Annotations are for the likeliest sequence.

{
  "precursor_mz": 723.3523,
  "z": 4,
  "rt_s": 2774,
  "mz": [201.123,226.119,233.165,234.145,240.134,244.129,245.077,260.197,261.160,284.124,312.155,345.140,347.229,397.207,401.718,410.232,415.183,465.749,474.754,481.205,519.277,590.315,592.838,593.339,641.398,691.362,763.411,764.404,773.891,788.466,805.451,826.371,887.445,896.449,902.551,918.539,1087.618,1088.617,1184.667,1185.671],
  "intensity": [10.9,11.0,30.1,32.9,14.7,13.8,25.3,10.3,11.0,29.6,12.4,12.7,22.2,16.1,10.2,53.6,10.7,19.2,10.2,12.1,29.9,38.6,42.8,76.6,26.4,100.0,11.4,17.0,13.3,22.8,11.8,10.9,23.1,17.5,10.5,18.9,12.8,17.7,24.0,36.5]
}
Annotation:
y2	234.15
y3	347.23
y5	519.28
y6	590.32
y7	691.36
y8^2+	410.23
y9^2+	474.75
b2	245.08
b16^2+	896.45
y8-NH3^2+	401.72
y9-H2O^2+	465.75
b7-H2O	826.37
b16-H2O^2+	887.45
internal-IS	201.12
internal-DK	244.13
internal-TAGD	345.14
internal-HDID	481.21
Likeliest peptide: EDIDKWGLAGLLHDIDC(+47.98)EKTAGDISK (low, 40%)
Measured neutral mass: 2889.380 Da

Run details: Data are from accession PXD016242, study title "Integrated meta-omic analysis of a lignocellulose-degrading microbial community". Sample details: organism: SEM1b microbial consortium (Ruminiclostridium thermocellum, Coprothermobacter proteolyticus, Methanothermobacter thermautotrophicus and others); material: cells from culture; medium: spruce cellulose medium; time: 13 h. Proteins were cut into peptides with trypsin. The instrument in this experiment was Q Exactive; ions were fragmented by HCD.